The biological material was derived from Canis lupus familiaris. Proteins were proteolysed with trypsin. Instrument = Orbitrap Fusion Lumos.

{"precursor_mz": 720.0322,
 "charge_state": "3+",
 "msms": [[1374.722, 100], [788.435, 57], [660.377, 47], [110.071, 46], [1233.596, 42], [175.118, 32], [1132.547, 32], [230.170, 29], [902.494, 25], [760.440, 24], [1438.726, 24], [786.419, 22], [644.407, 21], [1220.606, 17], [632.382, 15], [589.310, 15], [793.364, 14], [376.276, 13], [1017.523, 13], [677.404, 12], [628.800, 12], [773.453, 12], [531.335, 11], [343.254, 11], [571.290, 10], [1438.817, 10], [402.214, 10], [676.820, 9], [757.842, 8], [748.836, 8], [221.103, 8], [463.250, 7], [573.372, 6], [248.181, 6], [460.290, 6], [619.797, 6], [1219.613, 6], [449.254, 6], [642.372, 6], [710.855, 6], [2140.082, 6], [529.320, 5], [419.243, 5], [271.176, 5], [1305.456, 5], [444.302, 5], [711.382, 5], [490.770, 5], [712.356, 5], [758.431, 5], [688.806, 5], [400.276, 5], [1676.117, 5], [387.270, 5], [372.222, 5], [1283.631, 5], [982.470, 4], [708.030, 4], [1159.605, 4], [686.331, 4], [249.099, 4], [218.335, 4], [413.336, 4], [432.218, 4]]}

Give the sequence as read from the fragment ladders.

For precursor m/z 720.0322 and charge 3+: neutral mass 2157.075 Da.

From the C-terminus, the y series, with water plus one proton (19.018) as its origin:
y1 175.118: +156.100 = R
y ion 460.290: +285.172 = a stretch of undetermined residues
y ion 573.372: +113.082 = L/I
y ion 644.407: +71.035 = A
y ion 773.453: +129.046 = E
y ion 902.494: +129.041 = E
y ion 1017.523: +115.029 = D
y ion 1132.547: +115.024 = D
y ion 1233.596: +101.049 = T
Remainder from the last y ion to MH+: 924.49 = a stretch of undetermined residues

The b-ion series, read from the N-terminus, with a start of 1.007 (one proton):
b1 343.254: +342.247 = L/I with the terminal +229.16
b2 444.302: +101.048 = T
b3 531.335: +87.033 = S
b4 660.377: +129.042 = E
b5 788.435: +128.058 = Q

Given the precursor mass, the b ion at 788.435 and the y ion at 1233.596 break bonds that are 137.06 apart: H

Result: (tmt)-LTSEQHTDDEEAL[gap 285.172]R, incomplete where a mass is shown. Each L may be isoleucine.

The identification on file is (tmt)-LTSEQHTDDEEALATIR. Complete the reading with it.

ATI accounts for the 285.172 gap (calc. 285.169).
The peptide's calculated mass is 2157.075 Da.

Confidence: firm, 99%
Interpreted peaks: 110.071 -> imm. H; 175.118 -> y1; 230.170 -> cleaved tag; 271.176 -> y2-NH3; 343.254 -> b1; 372.222 -> y3-NH3; 444.302 -> b2; 460.290 -> y4; 463.250 -> b6^2; 531.335 -> b3; 571.290 -> b8^2; 573.372 -> y5; 619.797 -> b9-H2O^2; 628.800 -> b9^2; 632.382 -> a4; 642.372 -> b4-H2O; 644.407 -> y6; 660.377 -> b4; 676.820 -> y12-H2O^2; 748.836 -> b11-H2O^2; 757.842 -> b11^2; 760.440 -> a5; 773.453 -> y7; 788.435 -> b5; 793.364 -> b12^2; 902.494 -> y8; 1017.523 -> y9; 1132.547 -> y10; 1233.596 -> y11